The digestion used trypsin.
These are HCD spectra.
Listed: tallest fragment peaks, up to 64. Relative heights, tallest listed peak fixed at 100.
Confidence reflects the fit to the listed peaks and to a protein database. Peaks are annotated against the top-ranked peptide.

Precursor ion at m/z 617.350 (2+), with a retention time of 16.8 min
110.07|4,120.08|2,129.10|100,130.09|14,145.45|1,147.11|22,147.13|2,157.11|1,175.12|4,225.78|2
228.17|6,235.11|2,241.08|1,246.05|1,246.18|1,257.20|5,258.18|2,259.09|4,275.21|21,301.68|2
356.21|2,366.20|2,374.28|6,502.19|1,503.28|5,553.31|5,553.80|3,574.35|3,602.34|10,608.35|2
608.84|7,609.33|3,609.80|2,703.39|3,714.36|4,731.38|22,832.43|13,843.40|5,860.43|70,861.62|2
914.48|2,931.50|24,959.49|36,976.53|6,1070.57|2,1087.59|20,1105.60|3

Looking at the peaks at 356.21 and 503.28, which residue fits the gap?
The observed gap, 147.07, agrees with the residue mass of phenylalanine (F), 147.07.

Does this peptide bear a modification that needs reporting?
No, none.

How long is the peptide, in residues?
10 amino acid residues.

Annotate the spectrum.
imm. F: 120.08
y1-18: 129.10
y1-17: 130.09
y1: 147.11
int. VK: 228.17
int. EE-18: 241.08
y2-18: 257.20
y2-17: 258.18
int. EE: 259.09
y2: 275.21
b5^2: 301.68
b3: 356.21
b6^2: 366.20
y3: 374.28
b4: 503.28
a5: 574.35
b5: 602.34
parent-18^2: 608.35
parent-17^2: 608.84
a6: 703.39
b6-17: 714.36
b6: 731.38
a7: 832.43
b7-17: 843.40
b7: 860.43
a8: 931.50
b8: 959.49
b9-17: 1070.57
b9: 1087.59

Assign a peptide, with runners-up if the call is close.
RAQFVEEVKK
Chance of being right: 99%

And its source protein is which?
Plastid acetyl-CoA carboxylase (Acc-1, A0A9R1IZV8), residues 2299 to 2308 (shared; other genes: 5).

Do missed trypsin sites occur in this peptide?
After R1 and K9; 2 in total.